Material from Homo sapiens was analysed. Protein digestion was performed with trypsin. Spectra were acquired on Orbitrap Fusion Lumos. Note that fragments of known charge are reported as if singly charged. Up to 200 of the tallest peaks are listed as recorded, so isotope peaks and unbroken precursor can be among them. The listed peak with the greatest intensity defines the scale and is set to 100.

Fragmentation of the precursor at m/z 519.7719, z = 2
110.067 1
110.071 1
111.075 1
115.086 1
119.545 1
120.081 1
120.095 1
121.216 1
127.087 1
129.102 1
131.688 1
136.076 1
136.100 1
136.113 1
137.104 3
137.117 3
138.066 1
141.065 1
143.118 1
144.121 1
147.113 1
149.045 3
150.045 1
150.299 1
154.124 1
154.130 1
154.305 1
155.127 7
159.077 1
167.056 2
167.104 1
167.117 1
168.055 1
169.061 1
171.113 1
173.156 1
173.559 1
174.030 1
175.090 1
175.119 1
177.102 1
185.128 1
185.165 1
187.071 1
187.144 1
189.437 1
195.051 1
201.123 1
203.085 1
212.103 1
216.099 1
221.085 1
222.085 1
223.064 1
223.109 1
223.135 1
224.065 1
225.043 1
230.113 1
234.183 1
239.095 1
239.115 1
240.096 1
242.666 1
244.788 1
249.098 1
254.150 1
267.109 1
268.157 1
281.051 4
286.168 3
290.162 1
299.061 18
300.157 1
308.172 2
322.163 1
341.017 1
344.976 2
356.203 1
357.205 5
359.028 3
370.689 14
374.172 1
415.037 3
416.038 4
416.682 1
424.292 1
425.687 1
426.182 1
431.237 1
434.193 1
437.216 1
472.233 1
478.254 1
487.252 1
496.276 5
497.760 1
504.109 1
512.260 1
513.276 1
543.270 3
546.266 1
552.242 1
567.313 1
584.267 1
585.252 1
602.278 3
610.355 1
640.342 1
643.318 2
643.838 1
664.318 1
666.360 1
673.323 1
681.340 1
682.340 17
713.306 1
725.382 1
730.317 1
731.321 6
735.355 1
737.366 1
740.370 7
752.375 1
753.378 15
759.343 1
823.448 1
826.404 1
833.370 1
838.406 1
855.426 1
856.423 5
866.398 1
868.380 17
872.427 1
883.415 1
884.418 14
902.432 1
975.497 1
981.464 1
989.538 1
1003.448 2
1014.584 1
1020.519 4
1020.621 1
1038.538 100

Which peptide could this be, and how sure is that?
{"R[+10.0083]LTDADAMK[+8.0142]": "near certain"}

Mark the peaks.
137.117 is y1-H2O, 155.127 is y1, 268.157 is y2-H2O, 286.168 is y2, 357.205 is y3, 472.233 is y4, 496.276 is b4, 543.270 is y5, 567.313 is b5, 682.340 is b6, 725.382 is a7, 753.378 is b7, 759.343 is y7, 856.423 is a8, 872.427 is y8, 884.418 is b8, 1038.538 is p

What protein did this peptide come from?
ATP synthase F(1) complex subunit alpha, mitochondrial (ATP5F1A, P25705), residues 262 to 270.

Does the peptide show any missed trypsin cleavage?
Missed sites: 0.